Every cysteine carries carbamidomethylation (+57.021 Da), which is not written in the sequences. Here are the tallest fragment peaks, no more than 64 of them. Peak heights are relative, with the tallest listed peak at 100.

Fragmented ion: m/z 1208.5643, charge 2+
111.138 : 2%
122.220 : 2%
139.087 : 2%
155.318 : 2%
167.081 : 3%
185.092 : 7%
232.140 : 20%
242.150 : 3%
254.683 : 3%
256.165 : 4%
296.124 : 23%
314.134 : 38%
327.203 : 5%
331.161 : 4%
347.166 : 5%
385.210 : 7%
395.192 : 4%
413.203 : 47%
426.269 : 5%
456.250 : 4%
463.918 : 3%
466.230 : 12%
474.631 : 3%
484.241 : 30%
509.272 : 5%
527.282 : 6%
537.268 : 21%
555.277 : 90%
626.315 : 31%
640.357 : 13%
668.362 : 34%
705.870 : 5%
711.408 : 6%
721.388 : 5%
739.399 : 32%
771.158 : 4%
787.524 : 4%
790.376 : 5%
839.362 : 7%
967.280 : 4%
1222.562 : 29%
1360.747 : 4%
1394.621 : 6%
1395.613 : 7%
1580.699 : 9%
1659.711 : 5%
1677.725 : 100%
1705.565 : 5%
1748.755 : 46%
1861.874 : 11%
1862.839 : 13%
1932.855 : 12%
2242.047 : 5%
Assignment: PSEVAAIAPGEGDGGGGGFGSWLDGR - confident
Calculated mass: 2415.1091 Da | Matched intensity: 84% | Cleavages seen: 13 of 25 | Species: Homo sapiens
Marked peaks:
111.138 : 2% ?
122.220 : 2% ?
139.087 : 2% ?
155.318 : 2% ?
167.081 : 3% b2-H2O
185.092 : 7% b2
232.140 : 20% y2
242.150 : 3% internal VAA
254.683 : 3% ?
256.165 : 4% internal AAI
296.124 : 23% b3-H2O
314.134 : 38% b3
327.203 : 5% internal AAIA
331.161 : 4% ?
347.166 : 5% y3
385.210 : 7% a4
395.192 : 4% b4-H2O
413.203 : 47% b4
426.269 : 5% ?
456.250 : 4% ?
463.918 : 3% ?
466.230 : 12% b5-H2O
474.631 : 3% ?
484.241 : 30% b5
509.272 : 5% ?
527.282 : 6% a6
537.268 : 21% b6-H2O
555.277 : 90% b6
626.315 : 31% ?
640.357 : 13% ?
668.362 : 34% b7
705.870 : 5% ?
711.408 : 6% a8
721.388 : 5% b8-H2O
739.399 : 32% b8
771.158 : 4% ?
787.524 : 4% ?
790.376 : 5% y7
839.362 : 7% y18 2+
967.280 : 4% ?
1222.562 : 29% y13
1360.747 : 4% ?
1394.621 : 6% y15
1395.613 : 7% y15 isotope
1580.699 : 9% y17
1659.711 : 5% y18-H2O
1677.725 : 100% y18
1705.565 : 5% ?
1748.755 : 46% y19
1861.874 : 11% y20
1862.839 : 13% ?
1932.855 : 12% y21
2242.047 : 5% ?

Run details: The sample comes from Homo sapiens. Fragmented by HCD.